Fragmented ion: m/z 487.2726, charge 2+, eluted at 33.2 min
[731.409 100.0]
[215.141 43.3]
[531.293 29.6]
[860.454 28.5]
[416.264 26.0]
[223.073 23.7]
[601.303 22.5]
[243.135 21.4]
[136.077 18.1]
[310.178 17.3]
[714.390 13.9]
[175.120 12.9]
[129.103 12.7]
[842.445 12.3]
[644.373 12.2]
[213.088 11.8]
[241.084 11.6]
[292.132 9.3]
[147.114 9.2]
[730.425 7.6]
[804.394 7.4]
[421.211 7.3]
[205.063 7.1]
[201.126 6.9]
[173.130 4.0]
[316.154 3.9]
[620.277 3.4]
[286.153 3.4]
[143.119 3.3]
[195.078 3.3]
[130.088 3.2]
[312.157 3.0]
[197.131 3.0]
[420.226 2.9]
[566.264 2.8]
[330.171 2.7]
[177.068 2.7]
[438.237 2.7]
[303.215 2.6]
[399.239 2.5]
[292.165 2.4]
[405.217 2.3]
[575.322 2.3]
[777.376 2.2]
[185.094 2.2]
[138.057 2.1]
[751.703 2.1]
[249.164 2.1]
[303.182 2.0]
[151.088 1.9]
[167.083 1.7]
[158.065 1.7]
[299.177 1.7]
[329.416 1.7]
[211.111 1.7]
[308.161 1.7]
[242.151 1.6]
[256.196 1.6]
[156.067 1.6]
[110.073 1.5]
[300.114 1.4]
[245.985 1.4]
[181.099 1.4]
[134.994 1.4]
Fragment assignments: y1 +R (175.120), y2 +Q (303.182), y3 +I (416.264), y4 +N[Deamidated] (531.293), y5 +L (644.373), y6 +S (731.409), y7 +E (860.454), b2 +LE (243.135), b3 +S (330.171), y2-NH3 (286.153), y3-NH3 (399.239), y6-NH3 (714.390), y7-H2O (842.445), b3-H2O (312.157), a2 (215.141), SL-CO internal (173.130), SL internal (201.126), IQ internal (242.151), SLN[Deamidated] internal (316.154)
Top candidate: LESLN[Deamidated]IQR
Posterior probability: 99%
Runners-up: none close
Mods: deamidation on N5 | Calculated mass: 972.5240 Da | Precursor mass error: +6.8 ppm | Cleavages seen: 7 of 7 | Protein: Eukaryotic translation initiation factor 3 subunit A (EIF3A, Q14152) | Protein's organism: Homo sapiens | Order not shown by the fragments: none

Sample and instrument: Sample species: Homo sapiens. For digestion, trypsin was used. The fragmentation method was HCD.